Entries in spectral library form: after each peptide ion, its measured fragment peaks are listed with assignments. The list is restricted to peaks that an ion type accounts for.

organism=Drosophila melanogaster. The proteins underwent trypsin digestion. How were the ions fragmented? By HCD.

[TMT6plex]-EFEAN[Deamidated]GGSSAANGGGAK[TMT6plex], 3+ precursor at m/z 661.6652
635.324 <999> (b3)
230.170 <631> (tag ion)
706.362 <600> (b4)
376.276 <470> (y1)
506.282 <446> (b2)
359.212 <301> (b1)
618.379 <289> (y5)
504.335 <259> (y3)
821.389 <258> (b5)
561.356 <256> (y4)
447.313 <249> (y2)
607.330 <199> (a3)
878.412 <187> (b6)
935.432 <174> (b7)
478.288 <142> (a2)
187.071 <141> (int. AN[Deamidated])
145.061 <96> (int. GS)
688.353 <94> (b4-H2O)
850.415 <94> (a6)
173.056 <93> (int. N[Deamidated]G)
159.077 <91> (int. SA)
115.051 <85> (int. GG)
186.087 <81> (int. AN)
230.077 <62> (int. N[Deamidated]GG)
Confidence: confident, 99%